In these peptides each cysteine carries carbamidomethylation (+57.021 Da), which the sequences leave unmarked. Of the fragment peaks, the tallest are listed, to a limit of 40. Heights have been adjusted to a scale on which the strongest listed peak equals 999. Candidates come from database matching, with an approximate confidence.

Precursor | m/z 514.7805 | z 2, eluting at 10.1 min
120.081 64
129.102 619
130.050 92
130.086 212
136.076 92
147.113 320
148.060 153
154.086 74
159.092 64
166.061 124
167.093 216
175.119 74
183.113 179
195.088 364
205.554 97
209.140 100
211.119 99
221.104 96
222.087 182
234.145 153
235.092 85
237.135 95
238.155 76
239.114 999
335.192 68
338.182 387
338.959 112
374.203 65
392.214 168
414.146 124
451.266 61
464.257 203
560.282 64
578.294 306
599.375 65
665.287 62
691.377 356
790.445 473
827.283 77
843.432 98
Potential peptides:
1. THVIWGTSK (confidence 99%)
Formula: C47H73N13O13 | Error: +1.3 ppm | Observed mass: 1027.546 Da | Order taken from the database: none
Labelled peaks: y1-18 129.102 | y1-17 130.086 | y1 147.113 | imm. W 159.092 | int HV-28 209.140 | a2 211.119 | b2-18 221.104 | y2 234.145 | int HV 237.135 | b2 239.114 | y3 335.192 | b3 338.182 | y4-18 374.203 | y4 392.214 | b4 451.266 | y8^2+ 464.257 | y5-18 560.282 | y5 578.294 | y6 691.377 | y7 790.445

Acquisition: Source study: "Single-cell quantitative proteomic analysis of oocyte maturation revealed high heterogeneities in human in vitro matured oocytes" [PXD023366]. Material from Homo sapiens was analysed. Sample conditions: material: oocyte (single cell); time: metaphase II; treatment: in vitro maturation. The proteins underwent trypsin digestion. Instrument: Q Exactive HF (fragmentation by HCD).